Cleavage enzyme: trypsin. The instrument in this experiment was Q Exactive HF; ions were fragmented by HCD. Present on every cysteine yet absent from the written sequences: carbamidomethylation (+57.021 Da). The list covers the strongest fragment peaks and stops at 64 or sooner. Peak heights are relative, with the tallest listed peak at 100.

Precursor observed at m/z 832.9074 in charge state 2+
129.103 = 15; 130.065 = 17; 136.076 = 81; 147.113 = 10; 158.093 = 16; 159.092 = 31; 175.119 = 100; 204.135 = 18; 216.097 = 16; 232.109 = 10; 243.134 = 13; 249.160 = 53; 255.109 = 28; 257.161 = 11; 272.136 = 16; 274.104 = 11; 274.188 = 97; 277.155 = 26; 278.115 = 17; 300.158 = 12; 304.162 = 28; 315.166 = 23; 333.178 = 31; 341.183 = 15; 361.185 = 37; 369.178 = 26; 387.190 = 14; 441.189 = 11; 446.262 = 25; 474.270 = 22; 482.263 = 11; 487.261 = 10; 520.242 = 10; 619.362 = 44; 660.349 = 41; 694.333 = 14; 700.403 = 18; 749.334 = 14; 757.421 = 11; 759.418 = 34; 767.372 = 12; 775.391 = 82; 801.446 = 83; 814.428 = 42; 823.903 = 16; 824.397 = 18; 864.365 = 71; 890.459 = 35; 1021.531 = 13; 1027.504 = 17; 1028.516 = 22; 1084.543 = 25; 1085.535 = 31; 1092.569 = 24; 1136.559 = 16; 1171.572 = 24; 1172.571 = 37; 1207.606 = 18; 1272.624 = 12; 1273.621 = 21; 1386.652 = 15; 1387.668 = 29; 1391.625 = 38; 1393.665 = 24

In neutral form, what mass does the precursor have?
By the relation M = (m/z − 1.00728) × 2, M is 1663.800 Da.

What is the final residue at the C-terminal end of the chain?
Arginine, R.

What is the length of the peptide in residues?
Length: 14 residues.

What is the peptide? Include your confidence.
1. DRWAGYDTPSLEVR (high, 99%)

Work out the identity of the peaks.
- 175.119: y1 +R
- 274.188: y2 +V
- 700.403: y6
- 801.446: y7 +T
- 1136.559: y10 +GYD
- 1207.606: y11 +A
- 1393.665: y12 +W
- 775.391: y13(2+) +R
- 272.136: b2 +DR
- 749.334: b6
- 864.365: b7 +D
- 1391.625: b12
- 158.093: y1-NH3
- 257.161: y2-NH3
- 255.109: b2-NH3
- 441.189: b3-NH3
- 823.903: precursor-H2O(2+)
- 824.397: precursor-NH3(2+)
- 243.134: int(LE)
- 136.076: imm Y
- 159.092: imm W

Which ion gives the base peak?
Assignment for m/z 175.119: y1, i.e. the last residue (R), charge 1+.

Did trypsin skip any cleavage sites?
Cleavage was missed after R2, for a total of 1.

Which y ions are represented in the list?
y1, y2, y6, y7, y10, y11, y12 and y13.